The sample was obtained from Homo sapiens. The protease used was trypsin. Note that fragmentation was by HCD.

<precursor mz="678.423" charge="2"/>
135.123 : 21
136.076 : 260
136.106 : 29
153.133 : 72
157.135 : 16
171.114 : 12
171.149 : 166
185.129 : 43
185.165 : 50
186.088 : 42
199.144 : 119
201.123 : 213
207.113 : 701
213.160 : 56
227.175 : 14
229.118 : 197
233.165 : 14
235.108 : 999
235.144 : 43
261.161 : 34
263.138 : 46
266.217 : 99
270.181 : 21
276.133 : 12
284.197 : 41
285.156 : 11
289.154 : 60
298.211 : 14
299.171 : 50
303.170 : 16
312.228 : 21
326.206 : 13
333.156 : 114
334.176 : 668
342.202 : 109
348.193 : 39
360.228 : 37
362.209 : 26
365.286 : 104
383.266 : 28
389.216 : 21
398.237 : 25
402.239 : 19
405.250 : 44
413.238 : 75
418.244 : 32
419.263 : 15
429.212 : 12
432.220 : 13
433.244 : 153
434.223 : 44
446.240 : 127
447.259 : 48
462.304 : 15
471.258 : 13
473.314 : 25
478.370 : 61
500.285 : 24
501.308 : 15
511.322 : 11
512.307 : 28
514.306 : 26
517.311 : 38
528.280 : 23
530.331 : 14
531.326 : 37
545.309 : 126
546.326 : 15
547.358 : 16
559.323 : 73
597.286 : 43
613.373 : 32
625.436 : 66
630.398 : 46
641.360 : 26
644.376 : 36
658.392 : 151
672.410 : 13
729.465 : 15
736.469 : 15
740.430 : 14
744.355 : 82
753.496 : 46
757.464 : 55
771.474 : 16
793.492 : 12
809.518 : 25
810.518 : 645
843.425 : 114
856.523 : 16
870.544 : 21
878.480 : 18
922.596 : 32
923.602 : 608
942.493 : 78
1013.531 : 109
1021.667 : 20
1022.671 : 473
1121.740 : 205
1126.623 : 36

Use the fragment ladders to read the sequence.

A neutral mass of 1354.831 Da follows from the precursor at m/z 678.423 with charge 2+.

y ions in order from the C-terminus, measured from water plus a proton (19.018):
y1 153.133: +134.115 = K(+6.02)
y2 266.217: +113.084 = L/I
y3 365.286: +99.069 = V
y4 478.370: +113.084 = L/I
y5 625.436: +147.066 = F
y6 753.496: +128.060 = Q
y7 810.518: +57.022 = G
y8 923.602: +113.084 = L/I
y9 1022.671: +99.069 = V
y10 1121.740: +99.069 = V
From the final y ion to the full peptide (MH+): 234.10 = a gap that fits A + Y, or F + S, or H + P (order open)

b-ion ladder, read starting at the N-terminus, from a single proton (1.007):
b2 235.108: +234.101 = a gap that fits A + Y, or F + S, or H + P (order open)
b3 334.176: +99.068 = V
b4 433.244: +99.068 = V
b5 546.326: +113.082 = L/I
b? 878.480: +332.154 = a stretch of undetermined residues

Putting the steps together: (234.101 Da)VVLGQFLVLK[Label:13C(6)]. This is not a full sequence. I and L are not distinguished.

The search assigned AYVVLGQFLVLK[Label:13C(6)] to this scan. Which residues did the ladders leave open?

Gap 234.101 -> AY (234.100)
The peptide's calculated mass is 1354.832 Da.

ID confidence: near certain
Assignments:
y1-H2O	135.123
imm(Y)	136.076
y1-NH3	136.106
y1	153.133
internal LG	171.114
internal VV-CO	171.149
internal VL-CO	185.165
internal GQ	186.088
internal VV	199.144
a2	207.113
internal VL	213.160
internal FL-CO	233.165
b2	235.108
internal YV-CO	235.144
internal FL	261.161
internal YV	263.138
y2	266.217
internal VLG	270.181
internal QF	276.133
internal LGQ	299.171
internal VVL	312.228
internal GQF	333.156
b3	334.176
internal FLV	360.228
internal YVV	362.209
y3	365.286
internal QFL	389.216
internal VLGQ	398.237
a4	405.250
b4	433.244
internal LGQF	446.240
y8++	462.304
internal FLVL	473.314
y4	478.370
b5	546.326
y5	625.436
y6-NH3	736.469
y6	753.496
y7-NH3	793.492
y7	810.518
b8	878.480
y8	923.602
y9	1022.671
y10	1121.740